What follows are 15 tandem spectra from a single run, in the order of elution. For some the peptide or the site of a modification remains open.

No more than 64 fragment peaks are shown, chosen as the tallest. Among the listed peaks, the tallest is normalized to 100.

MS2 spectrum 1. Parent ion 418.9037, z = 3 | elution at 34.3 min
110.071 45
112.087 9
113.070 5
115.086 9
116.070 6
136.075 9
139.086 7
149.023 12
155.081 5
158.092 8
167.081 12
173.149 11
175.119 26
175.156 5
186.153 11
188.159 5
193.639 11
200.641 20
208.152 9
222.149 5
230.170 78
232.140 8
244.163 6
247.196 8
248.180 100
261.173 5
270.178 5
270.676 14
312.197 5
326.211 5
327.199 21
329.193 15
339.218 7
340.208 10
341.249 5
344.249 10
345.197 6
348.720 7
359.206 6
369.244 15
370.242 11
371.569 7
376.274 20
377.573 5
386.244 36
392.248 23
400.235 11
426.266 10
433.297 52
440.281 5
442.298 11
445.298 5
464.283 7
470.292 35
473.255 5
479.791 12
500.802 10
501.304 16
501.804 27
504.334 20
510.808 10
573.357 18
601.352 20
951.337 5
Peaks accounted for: 376.274 y_1; 433.297 y_2; 504.334 y_3; 193.639 b_1++; 244.163 b_2++; 573.357 y_4-H3PO4; 470.292 b_2-NH3; 327.199 b_4-H3PO4++; 386.244 precursor-H3PO4+++; 112.087 immonium R-NH3; 230.170 tag ion
ID: (+229.16)-RTPS(+79.97)AGK(+229.16)
Estimated confidence: 0.98
Chemical formula: C45[13C]8H94N13[15N]2O17P
Monoisotopic mass: 1253.6899 Da

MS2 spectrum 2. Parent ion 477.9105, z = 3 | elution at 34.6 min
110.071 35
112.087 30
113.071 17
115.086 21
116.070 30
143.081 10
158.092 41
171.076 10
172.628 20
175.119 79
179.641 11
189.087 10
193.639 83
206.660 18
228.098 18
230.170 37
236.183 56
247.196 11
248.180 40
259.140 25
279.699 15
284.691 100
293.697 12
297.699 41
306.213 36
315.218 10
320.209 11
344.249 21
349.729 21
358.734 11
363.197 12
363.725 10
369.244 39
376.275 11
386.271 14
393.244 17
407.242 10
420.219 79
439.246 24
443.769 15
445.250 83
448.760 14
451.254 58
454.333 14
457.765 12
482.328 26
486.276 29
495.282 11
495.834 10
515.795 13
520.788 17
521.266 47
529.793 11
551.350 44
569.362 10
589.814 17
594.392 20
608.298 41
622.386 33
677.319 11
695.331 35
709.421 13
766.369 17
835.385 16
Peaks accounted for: 175.119 y_1; 363.197 y_3; 420.219 y_4; 521.266 y_5; 608.298 y_6; 695.331 y_7; 766.369 y_8; 386.271 b_1; 193.639 b_1++; 158.092 y_1-NH3; 259.140 y_2-NH3; 677.319 y_7-H2O; 835.385 y_9-H3PO4; 482.328 b_2-NH3; 284.691 b_3-H3PO4++; 320.209 b_4-H3PO4++; 363.725 b_5-H3PO4++; 407.242 b_6-H3PO4++; 457.765 b_7-H3PO4++; 486.276 b_8-H3PO4++; 529.793 b_9-H3PO4++; 445.250 precursor-H3PO4+++; 171.076 ST-H2O internal; 189.087 ST internal; 112.087 immonium R-NH3; 230.170 tag ion
ID: (+229.16)-RLS(+79.97)ASSTGSTR
Estimated confidence: 0.99
Chemical formula: C51[13C]4H100N18[15N]O23P
Monoisotopic mass: 1430.7082 Da

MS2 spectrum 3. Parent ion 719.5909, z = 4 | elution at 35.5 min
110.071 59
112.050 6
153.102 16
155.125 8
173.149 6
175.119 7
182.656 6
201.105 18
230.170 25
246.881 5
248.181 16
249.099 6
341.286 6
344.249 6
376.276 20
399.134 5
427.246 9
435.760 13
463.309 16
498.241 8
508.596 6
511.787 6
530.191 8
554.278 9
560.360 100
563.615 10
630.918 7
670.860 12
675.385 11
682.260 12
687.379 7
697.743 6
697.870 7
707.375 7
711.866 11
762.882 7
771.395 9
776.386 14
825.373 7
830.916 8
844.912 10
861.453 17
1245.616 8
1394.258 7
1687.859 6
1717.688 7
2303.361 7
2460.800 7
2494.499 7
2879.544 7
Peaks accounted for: 376.276 y_1; 463.309 y_2; 560.360 y_3; 675.385 y_4; 861.453 y_6; 498.241 y_11+++; 825.373 b_12++; 435.760 b_6-H3PO4++; 711.866 b_11-H3PO4++; 776.386 b_12-H3PO4++; 844.912 b_13-H3PO4++; 530.191 PMADD internal; 682.260 PASC(+57.02)HE internal; 110.071 immonium H; 230.170 tag ion
ID: (+229.16)-RTASRS(+79.97)PASC(+57.02)HEHPMADDPSK(+229.16)
Estimated confidence: 0.75
Close rivals: (+229.16)-RTAS(+79.97)RSPASC(+57.02)HEHPMADDPSK(+229.16) - 0.10; (+229.16)-RT(+79.97)ASRSPASC(+57.02)HEHPMADDPSK(+229.16) - 0.10

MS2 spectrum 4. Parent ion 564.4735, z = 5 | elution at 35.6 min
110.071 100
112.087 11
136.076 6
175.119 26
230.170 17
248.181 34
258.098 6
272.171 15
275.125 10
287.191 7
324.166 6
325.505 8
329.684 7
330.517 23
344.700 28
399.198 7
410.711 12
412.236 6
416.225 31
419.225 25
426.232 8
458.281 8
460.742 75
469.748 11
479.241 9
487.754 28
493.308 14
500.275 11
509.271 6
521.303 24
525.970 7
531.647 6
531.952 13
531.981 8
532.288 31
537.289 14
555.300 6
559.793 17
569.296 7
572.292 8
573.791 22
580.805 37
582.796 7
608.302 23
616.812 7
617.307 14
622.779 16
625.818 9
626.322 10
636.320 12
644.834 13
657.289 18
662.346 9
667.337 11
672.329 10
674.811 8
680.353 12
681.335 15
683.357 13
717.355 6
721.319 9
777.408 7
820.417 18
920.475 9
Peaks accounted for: 175.119 y_1; 416.225 y_4; 419.225 y_7++; 487.754 y_8++; 325.505 y_8+++; 537.289 y_9++; 580.805 y_10++; 644.834 y_11++; 680.353 y_12++; 532.288 b_3; 344.700 b_4++; 426.232 b_5++; 622.779 b_8++; 399.198 y_4-NH3; 555.300 y_5-NH3; 683.357 y_6-NH3; 820.417 y_7-NH3; 410.711 y_7-NH3++; 479.241 y_8-NH3++; 572.292 y_10-NH3++; 636.320 y_11-NH3++; 920.475 b_6-H3PO4; 460.742 b_6-H3PO4++; 509.271 b_7-H3PO4++; 573.791 b_8-H3PO4++; 617.307 b_9-H3PO4++; 657.289 b_9-H2O++; 681.335 b_10-H3PO4++; 721.319 b_10-H2O++; 275.125 HH internal; 324.166 SVH internal; 110.071 immonium H; 112.087 immonium R-NH3; 136.076 immonium Y; 230.170 tag ion
ID: (+229.16)-TSNRYS(+79.97)PESQAQSVHHQRPGSR
Estimated confidence: 0.90
Close rivals: (+229.16)-TSNRYSPES(+79.97)QAQSVHHQRPGSR - 0.05
Chemical formula: C110[13C]4H182N40[15N]O41P
Monoisotopic mass: 2817.3259 Da

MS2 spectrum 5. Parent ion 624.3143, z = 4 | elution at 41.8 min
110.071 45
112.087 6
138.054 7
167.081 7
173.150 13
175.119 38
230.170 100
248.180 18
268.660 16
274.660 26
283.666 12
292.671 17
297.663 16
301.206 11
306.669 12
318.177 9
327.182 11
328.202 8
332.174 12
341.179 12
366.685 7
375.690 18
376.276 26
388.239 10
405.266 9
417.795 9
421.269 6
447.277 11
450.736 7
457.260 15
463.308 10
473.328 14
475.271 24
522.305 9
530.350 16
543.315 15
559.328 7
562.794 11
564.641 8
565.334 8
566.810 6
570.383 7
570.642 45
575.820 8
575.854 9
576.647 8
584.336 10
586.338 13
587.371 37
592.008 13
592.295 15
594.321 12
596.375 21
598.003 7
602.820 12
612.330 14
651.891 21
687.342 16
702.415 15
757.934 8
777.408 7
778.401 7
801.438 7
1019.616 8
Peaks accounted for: 376.276 y_1; 417.795 y_3++; 301.206 b_1; 388.239 b_2; 475.271 b_3; 612.330 b_4; 306.669 b_4++; 530.350 y_6-H3PO4++; 587.371 y_8-H3PO4++; 457.260 b_3-H2O; 594.321 b_4-H2O; 297.663 b_4-H2O++; 341.179 b_5-H3PO4++; 447.277 a_3; 584.336 a_4; 110.071 immonium H; 230.170 tag ion
ID: (+229.16)-ASSHS(+79.97)SQTQGGGS(+79.97)VTK(+229.16)K(+229.16)
Estimated confidence: 0.50
Close rivals: (+229.16)-ASSHS(+79.97)S(+79.97)QTQGGGSVTK(+229.16)K(+229.16) - 0.20; (+229.16)-ASSHS(+79.97)SQT(+79.97)QGGGSVTK(+229.16)K(+229.16) - 0.15; (+229.16)-ASSHSS(+79.97)QTQGGGS(+79.97)VTK(+229.16)K(+229.16) - 0.05

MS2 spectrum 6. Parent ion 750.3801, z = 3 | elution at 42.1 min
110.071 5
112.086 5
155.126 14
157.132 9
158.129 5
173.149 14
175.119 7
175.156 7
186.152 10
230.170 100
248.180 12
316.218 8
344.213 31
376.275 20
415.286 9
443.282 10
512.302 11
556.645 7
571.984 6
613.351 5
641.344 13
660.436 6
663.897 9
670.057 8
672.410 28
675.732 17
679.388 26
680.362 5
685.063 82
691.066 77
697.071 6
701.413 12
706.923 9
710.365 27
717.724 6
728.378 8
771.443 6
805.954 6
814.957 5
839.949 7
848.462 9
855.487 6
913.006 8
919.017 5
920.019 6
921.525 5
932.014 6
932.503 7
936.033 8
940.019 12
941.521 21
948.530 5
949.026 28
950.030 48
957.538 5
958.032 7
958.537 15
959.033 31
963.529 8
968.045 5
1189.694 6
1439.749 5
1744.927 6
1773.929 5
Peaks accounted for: 376.275 y_1; 672.410 y_7++; 344.213 b_1; 443.282 b_2; 663.897 y_7-NH3++; 706.923 y_8-H3PO4++; 771.443 y_9-H3PO4++; 512.302 b_3-H3PO4; 641.344 b_4-H3PO4; 316.218 a_1; 415.286 a_2; 717.724 precursor-H3PO4+++; 112.086 immonium R-NH3; 230.170 tag ion
ID: (+229.16)-NVS(+79.97)ES(+79.97)PNRK(+229.16)NEK(+229.16)
Estimated confidence: 0.99
Chemical formula: C80[13C]12H158N23[15N]3O34P2
Monoisotopic mass: 2248.1223 Da

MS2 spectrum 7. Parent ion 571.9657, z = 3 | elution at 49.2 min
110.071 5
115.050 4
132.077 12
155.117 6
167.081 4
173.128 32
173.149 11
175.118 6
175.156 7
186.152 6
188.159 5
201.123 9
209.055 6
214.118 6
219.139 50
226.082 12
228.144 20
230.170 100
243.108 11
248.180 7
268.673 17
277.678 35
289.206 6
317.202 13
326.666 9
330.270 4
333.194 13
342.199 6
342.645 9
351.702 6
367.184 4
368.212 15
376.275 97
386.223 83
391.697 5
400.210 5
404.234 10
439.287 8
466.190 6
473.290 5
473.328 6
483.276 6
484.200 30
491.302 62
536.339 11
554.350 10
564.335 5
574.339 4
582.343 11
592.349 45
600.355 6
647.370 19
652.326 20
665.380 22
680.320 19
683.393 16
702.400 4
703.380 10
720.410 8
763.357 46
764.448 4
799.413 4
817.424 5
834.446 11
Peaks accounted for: 376.275 y_1; 491.302 y_2; 592.349 y_3; 720.410 y_4; 834.446 y_5; 317.202 b_1; 484.200 b_2; 680.320 b_4; 473.290 y_2-H2O; 574.339 y_3-H2O; 702.400 y_4-H2O; 703.380 y_4-NH3; 351.702 y_4-H2O++; 817.424 y_5-NH3; 386.223 b_2-H3PO4; 466.190 b_2-H2O; 483.276 b_3-H3PO4; 582.343 b_4-H3PO4; 683.393 b_5-H3PO4; 763.357 b_5-H2O; 289.206 a_1; 652.326 a_4; 173.128 VT-CO internal; 201.123 VT internal; 214.118 VN internal; 243.108 NQ internal; 230.170 tag ion
ID: (+229.16)-SS(+79.97)PVTVNQTDK(+229.16)
Estimated confidence: 0.99
Chemical formula: C64[13C]8H123N16[15N]2O27P
Monoisotopic mass: 1712.8752 Da

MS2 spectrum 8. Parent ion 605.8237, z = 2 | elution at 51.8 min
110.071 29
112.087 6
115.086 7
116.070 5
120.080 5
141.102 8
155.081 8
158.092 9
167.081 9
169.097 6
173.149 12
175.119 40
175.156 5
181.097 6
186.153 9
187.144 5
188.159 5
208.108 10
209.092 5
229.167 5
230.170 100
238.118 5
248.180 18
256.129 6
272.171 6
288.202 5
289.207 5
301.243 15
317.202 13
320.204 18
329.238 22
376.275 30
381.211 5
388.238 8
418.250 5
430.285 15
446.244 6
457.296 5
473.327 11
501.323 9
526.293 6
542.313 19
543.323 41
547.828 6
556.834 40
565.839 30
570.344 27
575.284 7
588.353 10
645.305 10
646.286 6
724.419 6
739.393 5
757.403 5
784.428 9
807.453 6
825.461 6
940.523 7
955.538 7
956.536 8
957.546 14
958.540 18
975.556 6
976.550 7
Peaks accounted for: 175.119 y_1; 288.202 y_2; 543.323 y_5; 329.238 b_1; 430.285 b_2; 501.323 b_3; 158.092 y_1-NH3; 526.293 y_5-NH3; 784.428 y_8-H3PO4; 570.344 b_4-H3PO4; 724.419 b_6-H3PO4; 825.461 b_7-H3PO4; 301.243 a_1; 473.327 a_3; 556.834 precursor-H3PO4++; 238.118 PGT-H2O internal; 256.129 PGT internal; 112.087 immonium R-NH3; 230.170 tag ion
ID: (+229.16)-VTAS(+79.97)PGTLR
Estimated confidence: 0.99
Chemical formula: C46[13C]4H89N13[15N]O18P
Monoisotopic mass: 1209.6321 Da

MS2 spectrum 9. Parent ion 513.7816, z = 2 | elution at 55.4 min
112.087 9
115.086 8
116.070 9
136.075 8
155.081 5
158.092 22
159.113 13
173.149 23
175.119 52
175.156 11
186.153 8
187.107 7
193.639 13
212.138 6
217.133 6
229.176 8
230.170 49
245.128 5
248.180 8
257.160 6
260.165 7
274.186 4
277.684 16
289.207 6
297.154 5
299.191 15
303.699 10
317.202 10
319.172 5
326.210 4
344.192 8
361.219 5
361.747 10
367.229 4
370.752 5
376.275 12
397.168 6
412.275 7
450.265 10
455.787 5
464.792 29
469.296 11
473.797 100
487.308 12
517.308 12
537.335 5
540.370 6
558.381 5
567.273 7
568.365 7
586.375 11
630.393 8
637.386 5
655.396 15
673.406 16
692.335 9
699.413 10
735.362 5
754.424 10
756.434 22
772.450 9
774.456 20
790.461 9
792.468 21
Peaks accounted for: 175.119 y_1; 274.186 y_2; 361.219 y_3; 517.308 y_5; 630.393 y_6; 397.168 b_1; 567.273 b_3; 158.092 y_1-NH3; 257.160 y_2-NH3; 344.192 y_3-NH3; 412.275 b_2-H3PO4; 469.296 b_3-H3PO4; 568.365 b_4-H3PO4; 655.396 b_5-H3PO4; 735.362 b_5-H2O; 464.792 precursor-H3PO4++; 112.087 immonium R-NH3; 230.170 tag ion
ID: (+229.16)-S(+79.97)LGVSVR
Estimated confidence: 0.99
Chemical formula: C38[13C]4H77N11[15N]O15P
Monoisotopic mass: 1025.5474 Da

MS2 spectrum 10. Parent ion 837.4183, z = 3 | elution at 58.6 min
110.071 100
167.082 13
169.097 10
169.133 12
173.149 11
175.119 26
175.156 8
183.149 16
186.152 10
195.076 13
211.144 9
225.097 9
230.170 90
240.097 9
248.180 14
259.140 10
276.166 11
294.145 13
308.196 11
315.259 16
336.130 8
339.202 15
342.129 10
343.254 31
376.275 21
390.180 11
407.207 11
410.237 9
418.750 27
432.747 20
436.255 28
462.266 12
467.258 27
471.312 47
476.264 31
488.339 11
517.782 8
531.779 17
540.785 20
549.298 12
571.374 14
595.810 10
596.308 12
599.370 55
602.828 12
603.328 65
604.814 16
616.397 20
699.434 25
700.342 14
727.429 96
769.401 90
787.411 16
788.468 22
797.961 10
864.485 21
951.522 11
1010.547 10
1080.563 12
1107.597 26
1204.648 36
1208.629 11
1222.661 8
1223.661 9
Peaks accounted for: 175.119 y_1; 276.166 y_2; 407.207 y_3; 603.328 y_5; 343.254 b_1; 471.312 b_2; 599.370 b_3; 727.429 b_4; 864.485 b_5; 432.747 b_5++; 951.522 b_6; 476.264 b_6++; 1080.563 b_7; 540.785 b_7++; 1208.629 b_8; 604.814 b_8++; 259.140 y_2-NH3; 390.180 y_3-NH3; 769.401 y_7-H3PO4; 1010.547 y_9-H3PO4; 1107.597 y_10-H3PO4; 1204.648 y_11-H3PO4; 602.828 y_11-H3PO4++; 467.258 b_6-H2O++; 531.779 b_7-H2O++; 595.810 b_8-H2O++; 315.259 a_1; 571.374 a_3; 699.434 a_4; 183.149 PL-CO internal; 211.144 PL internal; 225.097 HS internal; 308.196 PPL internal; 339.202 PLQ internal; 436.255 QPPL internal; 110.071 immonium H; 230.170 tag ion; 596.308 b_8-H2O++ isotope
ID: (+229.16)-LQQQHSEQPPLQPS(+79.97)PVMTR
Estimated confidence: 0.99
Chemical formula: C102[13C]4H174N30[15N]O35PS
Monoisotopic mass: 2509.2351 Da

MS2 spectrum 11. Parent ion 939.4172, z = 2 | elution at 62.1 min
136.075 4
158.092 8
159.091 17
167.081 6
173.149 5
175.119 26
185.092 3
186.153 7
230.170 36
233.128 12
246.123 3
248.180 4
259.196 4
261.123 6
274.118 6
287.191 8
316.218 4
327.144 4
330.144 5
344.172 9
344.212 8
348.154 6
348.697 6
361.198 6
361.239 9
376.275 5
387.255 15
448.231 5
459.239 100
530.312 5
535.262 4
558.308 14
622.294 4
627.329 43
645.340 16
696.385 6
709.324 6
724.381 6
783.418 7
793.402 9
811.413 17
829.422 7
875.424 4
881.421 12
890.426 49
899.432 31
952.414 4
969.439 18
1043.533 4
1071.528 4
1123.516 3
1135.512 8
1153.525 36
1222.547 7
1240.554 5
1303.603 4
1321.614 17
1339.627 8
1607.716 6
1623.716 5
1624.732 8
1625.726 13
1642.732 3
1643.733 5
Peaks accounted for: 175.119 y_1; 361.198 y_2; 448.231 y_3; 535.262 y_4; 622.294 y_5; 709.324 y_6; 969.439 y_8; 1153.525 y_10; 287.191 b_1; 344.212 b_2; 459.239 b_3; 558.308 b_4; 158.092 y_1-NH3; 344.172 y_2-NH3; 952.414 y_8-NH3; 1135.512 y_10-H2O; 1222.547 y_11-H3PO4; 1321.614 y_12-H3PO4; 627.329 b_5-H3PO4; 724.381 b_6-H3PO4; 811.413 b_7-H3PO4; 1071.528 b_9-H3PO4; 259.196 a_1; 316.218 a_2; 530.312 a_4; 890.426 precursor-H3PO4++; 167.081 PS-H2O internal; 185.092 PS internal; 233.128 PY-CO internal; 246.123 SW-CO internal; 261.123 PY internal; 274.118 SW internal; 330.144 SPY-H2O internal; 348.154 SPY internal; 136.075 immonium Y; 159.091 immonium W; 230.170 tag ion
ID: (+229.16)-GGDVS(+79.97)PSPYSSSSWR
Estimated confidence: 0.70
Close rivals: (+229.16)-GGDVSPS(+79.97)PYSSSSWR - 0.30

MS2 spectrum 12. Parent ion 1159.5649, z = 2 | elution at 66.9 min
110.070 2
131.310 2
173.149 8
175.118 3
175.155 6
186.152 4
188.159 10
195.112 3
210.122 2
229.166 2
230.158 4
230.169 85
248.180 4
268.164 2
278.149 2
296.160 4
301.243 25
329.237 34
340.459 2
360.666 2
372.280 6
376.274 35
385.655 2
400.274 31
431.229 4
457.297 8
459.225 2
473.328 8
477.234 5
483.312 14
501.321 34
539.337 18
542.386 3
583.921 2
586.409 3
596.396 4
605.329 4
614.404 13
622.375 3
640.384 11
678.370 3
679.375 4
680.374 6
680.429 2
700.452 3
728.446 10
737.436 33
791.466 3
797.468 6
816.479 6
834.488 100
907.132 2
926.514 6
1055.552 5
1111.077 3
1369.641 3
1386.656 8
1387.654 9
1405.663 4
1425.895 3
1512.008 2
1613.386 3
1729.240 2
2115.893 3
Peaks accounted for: 376.274 y_1; 539.337 y_2; 640.384 y_3; 737.436 y_4; 834.488 y_5; 329.237 b_1; 400.274 b_2; 501.321 b_3; 614.404 b_4; 728.446 b_5; 622.375 y_3-H2O; 816.479 y_5-H2O; 1405.663 y_10-H2O; 483.312 b_3-H2O; 596.396 b_4-H2O; 797.468 b_6-H3PO4; 926.514 b_7-H3PO4; 1055.552 b_8-H3PO4; 1386.656 b_11-H3PO4; 301.243 a_1; 372.280 a_2; 473.328 a_3; 586.409 a_4; 700.452 a_5; 195.112 PP internal; 278.149 PPT-H2O internal; 296.160 PPT internal; 459.225 PPTY internal; 230.169 tag ion; 1387.654 b_11-H3PO4 isotope
ID: (+229.16)-VATLNS(+79.97)EEESDPPTYK(+229.16)
Estimated confidence: 0.90
Close rivals: (+229.16)-VATLNSEEES(+79.97)DPPTYK(+229.16) - 0.05
Chemical formula: C92[13C]8H159N20[15N]2O38P
Monoisotopic mass: 2317.1132 Da

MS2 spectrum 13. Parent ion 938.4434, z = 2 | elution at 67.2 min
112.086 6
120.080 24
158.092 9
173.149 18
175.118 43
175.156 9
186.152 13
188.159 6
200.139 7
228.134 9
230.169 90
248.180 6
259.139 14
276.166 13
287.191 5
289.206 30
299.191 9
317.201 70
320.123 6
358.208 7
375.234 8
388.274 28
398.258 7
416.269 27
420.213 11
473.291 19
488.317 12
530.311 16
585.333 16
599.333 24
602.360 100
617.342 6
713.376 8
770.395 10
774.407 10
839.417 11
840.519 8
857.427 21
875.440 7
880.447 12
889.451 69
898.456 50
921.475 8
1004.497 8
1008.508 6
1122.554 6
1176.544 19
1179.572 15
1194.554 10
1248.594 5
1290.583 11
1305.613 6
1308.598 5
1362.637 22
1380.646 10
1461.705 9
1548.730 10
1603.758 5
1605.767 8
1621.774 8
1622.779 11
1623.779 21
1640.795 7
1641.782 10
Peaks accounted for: 175.118 y_1; 276.166 y_2; 375.234 y_3; 488.317 y_4; 602.360 y_5; 774.407 y_7; 921.475 y_8; 1008.508 y_9; 1122.554 y_11; 1179.572 y_12; 317.201 b_1; 416.269 b_2; 473.291 b_3; 530.311 b_4; 158.092 y_1-NH3; 259.139 y_2-NH3; 358.208 y_3-NH3; 585.333 y_5-NH3; 1248.594 y_13-H3PO4; 1305.613 y_14-H3PO4; 1362.637 y_15-H3PO4; 1461.705 y_16-H3PO4; 398.258 b_2-H2O; 599.333 b_5-H3PO4; 713.376 b_7-H3PO4; 770.395 b_8-H3PO4; 857.427 b_9-H3PO4; 1004.497 b_10-H3PO4; 1176.544 b_12-H3PO4; 1290.583 b_13-H3PO4; 289.206 a_1; 388.274 a_2; 889.451 precursor-H3PO4++; 200.139 NL-CO internal; 228.134 NL internal; 320.123 FGD internal; 112.086 immonium R-NH3; 120.080 immonium F; 230.169 tag ion
ID: (+229.16)-SVGGS(+79.97)GGGSFGDNLVTR
Estimated confidence: 0.99
Chemical formula: C72[13C]4H124N22[15N]O30P
Monoisotopic mass: 1874.8727 Da

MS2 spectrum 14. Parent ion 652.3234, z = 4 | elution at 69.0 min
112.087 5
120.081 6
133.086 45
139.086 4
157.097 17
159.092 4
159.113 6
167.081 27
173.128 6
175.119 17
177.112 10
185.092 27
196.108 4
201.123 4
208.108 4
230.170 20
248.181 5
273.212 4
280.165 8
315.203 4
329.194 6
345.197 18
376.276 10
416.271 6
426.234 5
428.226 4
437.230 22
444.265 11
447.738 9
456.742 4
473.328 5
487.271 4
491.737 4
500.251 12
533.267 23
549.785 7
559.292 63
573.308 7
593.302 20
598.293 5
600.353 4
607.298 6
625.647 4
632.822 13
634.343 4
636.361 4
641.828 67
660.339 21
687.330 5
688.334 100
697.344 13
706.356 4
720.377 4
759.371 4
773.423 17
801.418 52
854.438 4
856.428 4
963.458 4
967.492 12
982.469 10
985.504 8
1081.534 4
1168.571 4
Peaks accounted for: 175.119 y_1; 533.267 y_5; 437.230 y_8++; 345.197 b_1; 444.265 b_2; 559.292 b_3; 688.334 b_4; 801.418 b_5; 985.504 b_7; 759.371 y_7-NH3; 856.428 y_8-NH3; 428.226 y_8-H2O++; 500.251 y_10-H3PO4++; 549.785 y_11-H3PO4++; 593.302 y_12-H3PO4++; 641.828 y_13-H3PO4++; 854.438 y_17-H3PO4++; 967.492 b_7-H2O; 416.271 a_2; 660.339 a_4; 773.423 a_5; 157.097 VG internal; 167.081 PS-H2O internal; 173.128 SL-CO internal; 185.092 PS internal; 201.123 SL internal; 426.234 PSLQ internal; 112.087 immonium R-NH3; 230.170 tag ion
ID: (+229.16)-DVDELPSLQPSVGS(+79.97)PSRPSSSR
Estimated confidence: 0.99
Chemical formula: C103[13C]4H178N30[15N]O42P
Monoisotopic mass: 2605.2588 Da

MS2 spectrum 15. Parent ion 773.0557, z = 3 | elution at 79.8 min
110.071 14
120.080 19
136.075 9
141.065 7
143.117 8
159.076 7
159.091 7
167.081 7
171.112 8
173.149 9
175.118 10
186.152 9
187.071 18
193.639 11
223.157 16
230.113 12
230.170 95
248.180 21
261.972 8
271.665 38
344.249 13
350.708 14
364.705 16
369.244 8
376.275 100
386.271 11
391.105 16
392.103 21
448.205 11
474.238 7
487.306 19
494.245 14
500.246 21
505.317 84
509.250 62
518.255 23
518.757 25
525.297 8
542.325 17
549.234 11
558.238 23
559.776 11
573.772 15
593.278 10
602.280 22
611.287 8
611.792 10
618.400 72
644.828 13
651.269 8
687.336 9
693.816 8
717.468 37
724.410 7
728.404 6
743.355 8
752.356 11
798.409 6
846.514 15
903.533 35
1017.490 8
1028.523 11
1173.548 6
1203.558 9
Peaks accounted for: 376.275 y_1; 505.317 y_2; 618.400 y_3; 717.468 y_4; 846.514 y_5; 903.533 y_6; 386.271 b_1; 193.639 b_1++; 558.238 b_7++; 651.269 b_9++; 487.306 y_2-H2O; 542.325 b_3-H3PO4; 271.665 b_3-H3PO4++; 728.404 b_4-H3PO4; 364.705 b_4-H3PO4++; 448.205 b_5-H2O++; 1017.490 b_7-H3PO4; 509.250 b_7-H3PO4++; 549.234 b_7-H2O++; 573.772 b_8-H3PO4++; 1203.558 b_9-H3PO4; 602.280 b_9-H3PO4++; 687.336 b_11-H3PO4++; 143.117 GI-CO internal; 159.076 EG-CO internal; 171.112 GI internal; 187.071 EG internal; 159.091 immonium W; 230.170 tag ion
ID: (+229.16)-RSS(+79.97)WSSDEGIGEVLEK(+229.16)
Estimated confidence: 0.75
Close rivals: (+229.16)-RS(+79.97)SWSSDEGIGEVLEK(+229.16) - 0.20

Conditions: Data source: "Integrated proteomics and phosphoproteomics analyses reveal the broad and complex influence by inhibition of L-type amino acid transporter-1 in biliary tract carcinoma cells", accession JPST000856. Organism(s): Homo sapiens. Experimental condition: strain: HuCCT1; material: biliary tract cancer cells; extract: IMAC phosphopeptide enrichment. Protease for the digest: trypsin. What were the spectra measured on? Q Exactive.